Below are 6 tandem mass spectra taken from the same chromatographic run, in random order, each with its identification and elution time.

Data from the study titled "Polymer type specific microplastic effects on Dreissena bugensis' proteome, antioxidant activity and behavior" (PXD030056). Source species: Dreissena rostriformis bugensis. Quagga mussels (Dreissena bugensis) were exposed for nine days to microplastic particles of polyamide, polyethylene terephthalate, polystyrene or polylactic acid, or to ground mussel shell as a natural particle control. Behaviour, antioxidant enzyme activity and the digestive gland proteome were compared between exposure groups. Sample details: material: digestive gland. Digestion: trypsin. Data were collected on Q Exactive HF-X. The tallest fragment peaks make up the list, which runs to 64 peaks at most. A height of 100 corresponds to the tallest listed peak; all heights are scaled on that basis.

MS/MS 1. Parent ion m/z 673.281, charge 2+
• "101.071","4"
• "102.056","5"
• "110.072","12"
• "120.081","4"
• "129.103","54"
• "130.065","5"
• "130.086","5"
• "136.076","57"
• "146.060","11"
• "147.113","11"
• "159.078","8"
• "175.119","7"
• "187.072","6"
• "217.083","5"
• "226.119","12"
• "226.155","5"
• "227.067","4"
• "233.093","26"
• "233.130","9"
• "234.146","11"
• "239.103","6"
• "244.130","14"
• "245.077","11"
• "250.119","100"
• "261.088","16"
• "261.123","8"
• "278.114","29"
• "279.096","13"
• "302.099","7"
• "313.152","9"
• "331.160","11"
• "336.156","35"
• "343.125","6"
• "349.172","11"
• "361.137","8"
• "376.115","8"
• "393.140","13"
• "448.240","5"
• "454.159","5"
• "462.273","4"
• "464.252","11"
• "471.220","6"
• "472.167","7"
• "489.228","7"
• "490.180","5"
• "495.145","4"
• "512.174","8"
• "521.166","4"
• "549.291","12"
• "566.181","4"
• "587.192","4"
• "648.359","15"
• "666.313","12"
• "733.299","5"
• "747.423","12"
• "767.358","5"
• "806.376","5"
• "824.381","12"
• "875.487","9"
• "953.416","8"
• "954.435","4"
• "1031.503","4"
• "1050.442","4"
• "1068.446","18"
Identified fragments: {"239.103": "y2", "336.156": "y3", "464.252": "y4", "666.313": "y6", "767.358": "y7", "824.381": "y8", "953.416": "y9", "1068.446": "y10", "278.114": "b2", "393.140": "b3", "806.376": "y8-H2O", "1050.442": "y10-H2O", "261.088": "b2-NH3", "376.115": "b3-NH3", "250.119": "a2", "159.078": "int(GT)", "187.072": "int(EG)", "217.083": "int(DE-CO)", "226.155": "int(KP)", "227.067": "int(DE-H2O)", "233.130": "int(PY-CO)", "244.130": "int(DK)", "245.077": "int(DE)", "261.123": "int(PY)", "279.096": "int(YD)", "302.099": "int(DEG)", "313.152": "int(SDK-H2O)", "331.160": "int(SDK)", "361.137": "int(GTSD)", "102.056": "Imm-E", "136.076": "Imm-Y"}
Interpretation: NYDEGTSDKPYG
ID confidence: confident
Elution time: 45.5 minutes

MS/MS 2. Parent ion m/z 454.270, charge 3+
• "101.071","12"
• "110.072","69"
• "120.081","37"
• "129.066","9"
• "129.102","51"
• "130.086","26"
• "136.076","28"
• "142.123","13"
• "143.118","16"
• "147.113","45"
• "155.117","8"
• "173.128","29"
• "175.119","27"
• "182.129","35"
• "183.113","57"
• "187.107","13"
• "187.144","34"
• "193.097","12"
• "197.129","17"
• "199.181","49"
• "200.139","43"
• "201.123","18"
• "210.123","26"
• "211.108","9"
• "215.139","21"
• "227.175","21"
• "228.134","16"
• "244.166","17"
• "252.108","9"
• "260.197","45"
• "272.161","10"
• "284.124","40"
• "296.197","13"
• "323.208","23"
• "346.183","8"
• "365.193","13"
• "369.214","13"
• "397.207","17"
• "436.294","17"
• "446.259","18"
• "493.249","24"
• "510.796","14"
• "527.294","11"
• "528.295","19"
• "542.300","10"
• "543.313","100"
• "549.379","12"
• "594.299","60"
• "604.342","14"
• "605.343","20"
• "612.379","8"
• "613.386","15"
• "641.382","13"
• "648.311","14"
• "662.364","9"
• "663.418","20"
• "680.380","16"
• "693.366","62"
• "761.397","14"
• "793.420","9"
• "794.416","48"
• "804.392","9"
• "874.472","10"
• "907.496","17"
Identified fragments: {"147.113": "y1", "260.197": "y2", "446.259": "y4", "543.313": "y5", "272.161": "y5(2+)", "794.416": "y7", "907.496": "y8", "510.796": "y9(2+)", "228.134": "b2", "129.102": "y1-H2O", "130.086": "y1-NH3", "662.364": "y6-H2O", "210.123": "b2-H2O", "211.108": "b2-NH3", "323.208": "b3-H2O", "436.294": "b4-H2O", "549.379": "b5-H2O", "663.418": "b6-H2O", "542.300": "b10-H2O(2+)", "101.071": "a1", "200.139": "a2", "284.124": "int(PGE)", "365.193": "int(LNH)", "397.207": "int(PGEI)", "110.072": "Imm-H"}
Interpretation: QVIILNHPGEIK
ID confidence: confident
Elution time: 65.4 minutes

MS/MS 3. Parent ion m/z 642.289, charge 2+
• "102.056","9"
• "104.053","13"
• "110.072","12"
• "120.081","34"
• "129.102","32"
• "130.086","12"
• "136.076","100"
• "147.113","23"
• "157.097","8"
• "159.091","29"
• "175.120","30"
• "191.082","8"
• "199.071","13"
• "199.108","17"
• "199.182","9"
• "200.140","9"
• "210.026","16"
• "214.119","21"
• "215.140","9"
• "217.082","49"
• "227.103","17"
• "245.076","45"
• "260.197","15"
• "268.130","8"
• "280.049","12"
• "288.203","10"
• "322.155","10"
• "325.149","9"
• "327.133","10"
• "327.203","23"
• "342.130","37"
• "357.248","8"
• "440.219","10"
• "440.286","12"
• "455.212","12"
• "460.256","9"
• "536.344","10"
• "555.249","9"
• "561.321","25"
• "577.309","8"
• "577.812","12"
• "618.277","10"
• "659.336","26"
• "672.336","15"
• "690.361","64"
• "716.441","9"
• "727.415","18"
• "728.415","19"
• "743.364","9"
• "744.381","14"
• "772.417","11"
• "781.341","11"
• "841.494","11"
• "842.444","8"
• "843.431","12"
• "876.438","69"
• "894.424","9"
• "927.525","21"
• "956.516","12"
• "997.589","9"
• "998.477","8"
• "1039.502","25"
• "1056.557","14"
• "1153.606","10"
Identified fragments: {"175.120": "y1", "288.203": "y2", "561.321": "y4", "690.361": "y5", "876.438": "y6", "1039.502": "y7", "245.076": "b2", "217.082": "a2", "102.056": "Imm-E", "136.076": "Imm-Y", "159.091": "Imm-W"}
Interpretation: DEYWEC(+57.02)LIR
ID confidence: confident
Elution time: 122.6 minutes

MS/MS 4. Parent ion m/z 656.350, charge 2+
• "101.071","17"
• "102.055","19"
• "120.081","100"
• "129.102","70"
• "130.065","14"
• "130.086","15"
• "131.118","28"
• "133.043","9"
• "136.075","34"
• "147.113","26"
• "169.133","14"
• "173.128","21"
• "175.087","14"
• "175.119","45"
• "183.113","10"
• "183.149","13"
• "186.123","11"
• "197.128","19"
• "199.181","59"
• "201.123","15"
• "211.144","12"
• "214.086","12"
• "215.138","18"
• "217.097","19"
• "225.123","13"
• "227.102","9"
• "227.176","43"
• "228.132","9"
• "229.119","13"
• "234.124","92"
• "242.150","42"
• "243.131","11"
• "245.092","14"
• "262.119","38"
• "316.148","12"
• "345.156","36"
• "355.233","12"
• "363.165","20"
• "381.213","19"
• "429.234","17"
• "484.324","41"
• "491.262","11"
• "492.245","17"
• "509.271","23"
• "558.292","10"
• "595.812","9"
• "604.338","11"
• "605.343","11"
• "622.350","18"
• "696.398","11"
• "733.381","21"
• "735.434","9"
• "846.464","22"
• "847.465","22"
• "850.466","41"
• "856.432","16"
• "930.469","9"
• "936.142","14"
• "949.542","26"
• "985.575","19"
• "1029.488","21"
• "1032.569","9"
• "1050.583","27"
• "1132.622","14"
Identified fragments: {"147.113": "y1", "381.213": "y3", "509.271": "y4", "622.350": "y5", "735.434": "y6", "850.466": "y7", "949.542": "y8", "1050.583": "y9", "262.119": "b2", "363.165": "b3", "129.102": "y1-H2O", "130.086": "y1-NH3", "201.123": "y2-NH3", "491.262": "y4-H2O", "492.245": "y4-NH3", "1032.569": "y9-H2O", "245.092": "b2-NH3", "345.156": "b3-H2O", "234.124": "a2", "199.181": "int(LI-CO)", "227.176": "int(LI)", "229.119": "int(DL)", "242.150": "int(IQ)", "316.148": "int(TVD)", "355.233": "int(LIQ)", "429.234": "int(TVDL)", "101.071": "Imm-Q", "120.081": "Imm-F", "136.075": "Imm-Y"}
Interpretation: NFTVDLIQYAK
ID confidence: confident
Elution time: 114.5 minutes

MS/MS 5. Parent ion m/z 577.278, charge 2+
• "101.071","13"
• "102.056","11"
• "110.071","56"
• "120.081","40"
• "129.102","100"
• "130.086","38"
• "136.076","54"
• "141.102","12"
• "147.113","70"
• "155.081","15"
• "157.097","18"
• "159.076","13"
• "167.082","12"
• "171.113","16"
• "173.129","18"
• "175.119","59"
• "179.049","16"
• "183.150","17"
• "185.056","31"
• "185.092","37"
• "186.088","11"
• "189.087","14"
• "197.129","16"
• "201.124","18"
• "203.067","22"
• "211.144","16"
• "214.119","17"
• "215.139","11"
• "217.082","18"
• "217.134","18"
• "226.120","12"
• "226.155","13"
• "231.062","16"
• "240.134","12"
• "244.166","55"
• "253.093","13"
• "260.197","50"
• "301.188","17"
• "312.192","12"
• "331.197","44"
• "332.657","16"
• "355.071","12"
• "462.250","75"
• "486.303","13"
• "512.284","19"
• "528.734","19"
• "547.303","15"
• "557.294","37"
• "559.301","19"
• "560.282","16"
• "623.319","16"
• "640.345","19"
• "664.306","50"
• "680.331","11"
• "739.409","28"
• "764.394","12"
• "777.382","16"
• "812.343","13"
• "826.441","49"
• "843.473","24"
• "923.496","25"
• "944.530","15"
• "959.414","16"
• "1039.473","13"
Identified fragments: {"147.113": "y1", "260.197": "y2", "512.284": "y4", "640.345": "y5", "739.409": "y6", "826.441": "y7", "923.496": "y8", "462.250": "y8(2+)", "231.062": "b2", "129.102": "y1-H2O", "130.086": "y1-NH3", "623.319": "y5-NH3", "203.067": "a2", "664.306": "int(PSVQHD)", "101.071": "Imm-Q", "110.071": "Imm-H"}
Interpretation: DDPSVQHDIK
ID confidence: confident
Elution time: 60.6 minutes

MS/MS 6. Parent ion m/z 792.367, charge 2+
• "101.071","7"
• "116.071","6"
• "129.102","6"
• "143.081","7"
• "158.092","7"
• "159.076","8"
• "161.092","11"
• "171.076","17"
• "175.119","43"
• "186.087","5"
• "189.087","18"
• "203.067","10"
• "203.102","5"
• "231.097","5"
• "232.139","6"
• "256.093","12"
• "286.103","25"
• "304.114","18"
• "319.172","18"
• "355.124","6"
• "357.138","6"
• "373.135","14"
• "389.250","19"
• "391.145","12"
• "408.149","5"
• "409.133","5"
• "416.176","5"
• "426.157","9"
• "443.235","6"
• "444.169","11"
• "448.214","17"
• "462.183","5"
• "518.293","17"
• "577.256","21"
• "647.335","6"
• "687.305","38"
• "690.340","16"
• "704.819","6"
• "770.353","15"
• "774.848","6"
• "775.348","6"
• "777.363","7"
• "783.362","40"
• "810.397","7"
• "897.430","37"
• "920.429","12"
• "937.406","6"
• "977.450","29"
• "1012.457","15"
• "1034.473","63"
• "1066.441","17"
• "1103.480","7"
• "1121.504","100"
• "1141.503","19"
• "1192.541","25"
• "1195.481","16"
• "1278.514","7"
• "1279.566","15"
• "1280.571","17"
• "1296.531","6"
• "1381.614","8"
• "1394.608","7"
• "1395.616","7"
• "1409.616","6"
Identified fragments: {"175.119": "y1", "389.250": "y3", "518.293": "y4", "647.335": "y5", "810.397": "y6", "897.430": "y7", "1012.457": "y8", "1141.503": "y9", "159.076": "b2", "443.235": "b4", "687.305": "b6", "937.406": "b8", "1066.441": "b9", "1195.481": "b10", "1296.531": "b11", "1409.616": "b12", "158.092": "y1-NH3", "1280.571": "y10-NH3", "704.819": "y11-NH3(2+)", "1278.514": "b11-H2O", "1381.614": "a12", "783.362": "parent-H2O(2+)", "101.071": "Imm-Q"}
Interpretation: ASQREDSYEETIR
ID confidence: confident
Elution time: 41.0 minutes